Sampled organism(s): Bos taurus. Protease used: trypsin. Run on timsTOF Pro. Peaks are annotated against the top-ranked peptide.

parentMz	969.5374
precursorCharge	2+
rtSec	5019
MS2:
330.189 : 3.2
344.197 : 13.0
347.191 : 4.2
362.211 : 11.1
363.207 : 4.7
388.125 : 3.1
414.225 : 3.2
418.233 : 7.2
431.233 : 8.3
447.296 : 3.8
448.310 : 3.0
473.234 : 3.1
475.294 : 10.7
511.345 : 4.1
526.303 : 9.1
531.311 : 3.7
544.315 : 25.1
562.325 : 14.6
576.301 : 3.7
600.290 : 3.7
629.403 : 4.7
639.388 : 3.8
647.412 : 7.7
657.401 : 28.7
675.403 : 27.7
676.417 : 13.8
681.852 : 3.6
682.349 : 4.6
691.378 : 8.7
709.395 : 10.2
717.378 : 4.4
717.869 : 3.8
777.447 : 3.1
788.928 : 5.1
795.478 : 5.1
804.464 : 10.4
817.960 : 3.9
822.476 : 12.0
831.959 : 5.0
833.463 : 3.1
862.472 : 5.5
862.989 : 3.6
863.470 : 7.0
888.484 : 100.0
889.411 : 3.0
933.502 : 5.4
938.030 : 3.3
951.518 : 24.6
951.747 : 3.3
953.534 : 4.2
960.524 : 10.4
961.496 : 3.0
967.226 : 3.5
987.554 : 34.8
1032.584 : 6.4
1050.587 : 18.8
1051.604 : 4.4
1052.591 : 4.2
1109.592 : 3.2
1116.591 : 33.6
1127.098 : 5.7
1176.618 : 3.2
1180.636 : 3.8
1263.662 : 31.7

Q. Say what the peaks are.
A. 347.191 [y3 +AEK]; 418.233 [y4 +A]; 531.311 [y5 +I]; 888.484 [y8 +PLM[+15.9949]]; 987.554 [y9 +V]; 1116.591 [y10 +E]; 1263.662 [y11 +F]; 788.928 [y14²⁺ +LSL]; 862.472 [y15²⁺ +F]; 362.211 [b3 +LTF]; 475.294 [b4 +L]; 562.325 [b5 +S]; 675.403 [b6 +L]; 822.476 [b7 +F]; 951.518 [b8 +E]; 1050.587 [b9 +V]; 1052.591 [y10-CH4SO]; 344.197 [b3-H2O]; 544.315 [b5-H2O]; 657.401 [b6-H2O]; 804.464 [b7-H2O]; 933.502 [b8-H2O]; 1032.584 [b9-H2O]; 447.296 [a4]; 647.412 [a6]; 960.524 [p-H2O²⁺]

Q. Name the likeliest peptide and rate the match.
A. LTFLSLFEVPLM[+15.9949]IAAEK, 0.99

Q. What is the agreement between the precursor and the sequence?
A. Referenced to the computed m/z of 969.5365, the error is +1.0 ppm.

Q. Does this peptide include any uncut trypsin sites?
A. No.